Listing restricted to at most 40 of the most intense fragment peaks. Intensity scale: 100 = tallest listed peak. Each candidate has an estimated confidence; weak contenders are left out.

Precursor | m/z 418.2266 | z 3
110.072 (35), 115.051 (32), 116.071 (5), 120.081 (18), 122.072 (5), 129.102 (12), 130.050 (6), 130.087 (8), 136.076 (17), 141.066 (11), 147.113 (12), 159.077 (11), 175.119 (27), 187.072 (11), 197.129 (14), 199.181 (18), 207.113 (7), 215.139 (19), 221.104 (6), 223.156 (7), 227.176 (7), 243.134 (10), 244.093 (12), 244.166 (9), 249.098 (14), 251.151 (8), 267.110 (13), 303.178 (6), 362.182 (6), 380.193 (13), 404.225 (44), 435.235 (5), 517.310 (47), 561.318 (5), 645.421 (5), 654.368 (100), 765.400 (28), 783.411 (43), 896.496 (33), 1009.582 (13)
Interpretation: GGELLEHITQR [99%]
Modifications: none; Precursor mass error: +0.7 ppm; Share of listed intensity explained: 82%; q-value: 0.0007; Precursor neutral mass: 1251.658 Da; Order not shown by the fragments: none
Assigned peaks: 175.12 -> y(1) | 303.18 -> y(2) | 404.23 -> y(3) | 517.31 -> y(4) | 654.37 -> y(5) | 783.41 -> y(6) | 896.50 -> y(7) | 1009.58 -> y(8) | 115.05 -> b(2) | 244.09 -> b(3) | 765.40 -> y(6)-H2O | 159.08 -> int. GE-CO | 187.07 -> int. GE | 197.13 -> int. IT-H2O | 199.18 -> int. LL-CO | 215.14 -> int. IT | 223.16 -> int. HI-CO | 227.18 -> int. LL | 243.13 -> int. EL | 249.10 -> int. EH-H2O | 251.15 -> int. HI | 267.11 -> int. EH | 362.18 -> int. LEH-H2O | 380.19 -> int. LEH | 110.07 -> immonium H

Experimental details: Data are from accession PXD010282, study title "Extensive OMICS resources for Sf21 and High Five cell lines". Species listed for the study: Spodoptera frugiperda and Trichoplusia ni. Sample details: strain: Sf21; material: cells; extract: tryptic peptides, high pH reversed-phase prefractionated; method: MaxQuant Andromeda peak list, HCD FTMS. Enzyme used for proteolysis: trypsin. Processing: isotope clusters collapsed and converted to charge 1; other peaks left as measured.